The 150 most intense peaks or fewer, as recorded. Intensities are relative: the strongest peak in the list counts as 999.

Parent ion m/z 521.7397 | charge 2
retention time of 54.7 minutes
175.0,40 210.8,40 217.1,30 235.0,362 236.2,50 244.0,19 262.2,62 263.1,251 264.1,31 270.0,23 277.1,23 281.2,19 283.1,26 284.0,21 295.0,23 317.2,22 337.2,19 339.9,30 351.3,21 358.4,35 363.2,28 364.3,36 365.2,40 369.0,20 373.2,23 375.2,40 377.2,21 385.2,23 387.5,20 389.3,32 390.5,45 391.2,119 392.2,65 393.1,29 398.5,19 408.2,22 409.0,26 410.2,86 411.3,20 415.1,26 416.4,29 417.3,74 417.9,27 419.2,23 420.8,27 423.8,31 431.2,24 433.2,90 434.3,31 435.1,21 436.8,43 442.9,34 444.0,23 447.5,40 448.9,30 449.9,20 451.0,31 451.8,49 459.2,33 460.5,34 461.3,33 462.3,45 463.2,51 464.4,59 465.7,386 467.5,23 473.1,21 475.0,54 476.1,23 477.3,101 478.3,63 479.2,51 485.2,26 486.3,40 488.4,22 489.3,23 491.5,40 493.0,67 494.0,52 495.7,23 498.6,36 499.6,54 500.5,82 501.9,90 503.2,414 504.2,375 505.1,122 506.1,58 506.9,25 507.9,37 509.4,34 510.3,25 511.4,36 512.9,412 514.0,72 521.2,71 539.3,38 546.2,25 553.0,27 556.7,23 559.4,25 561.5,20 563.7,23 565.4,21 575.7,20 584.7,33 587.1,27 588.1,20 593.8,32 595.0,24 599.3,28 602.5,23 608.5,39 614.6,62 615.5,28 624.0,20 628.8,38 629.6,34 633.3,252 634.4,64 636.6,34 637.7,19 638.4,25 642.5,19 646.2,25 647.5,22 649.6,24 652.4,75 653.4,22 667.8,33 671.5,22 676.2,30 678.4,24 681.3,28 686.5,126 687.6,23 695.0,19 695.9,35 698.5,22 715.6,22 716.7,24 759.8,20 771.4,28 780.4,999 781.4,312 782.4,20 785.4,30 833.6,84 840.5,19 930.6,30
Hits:
#1 DFFEIEDK	99%
Modified residues: none; Calculated mass: 1041.4655 Da; Precursor error: -0.6 ppm; Cleavages seen: 5 of 7; Measured neutral mass: 1041.465 Da; Residues the ladder does not order: D1-F2, D7-K8
Interpreted peaks: 235.0 (a(2)), 262.2 (y(2)), 263.1 (b(2)), 391.2 (y(3)), 410.2 (b(3)), 411.3 (b(3) iso1), 486.3 (y(4)-H2O), 512.9 (prec-H2O²⁺), 539.3 (b(4)), 633.3 (y(5)), 634.4 (y(5) iso1), 652.4 (b(5)), 653.4 (b(5) iso1), 780.4 (y(6))

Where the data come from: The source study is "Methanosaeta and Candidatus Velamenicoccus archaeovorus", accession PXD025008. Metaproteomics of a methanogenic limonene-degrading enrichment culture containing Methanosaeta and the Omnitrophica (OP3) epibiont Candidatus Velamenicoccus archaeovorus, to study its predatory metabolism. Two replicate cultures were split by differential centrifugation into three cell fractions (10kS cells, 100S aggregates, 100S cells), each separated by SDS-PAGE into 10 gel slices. Sample details: run type: fraction series; organism: Methanosaeta and Candidatus Velamenicoccus archaeovorus (enrichment culture); material: cells; medium: methanogenic medium with limonene as carbon source; fraction: gel slice 01. Digestion: trypsin. Peptides were fragmented with CID and the spectra were recorded on LTQ Orbitrap Velos. Fragment tolerance: 0.5 m/z.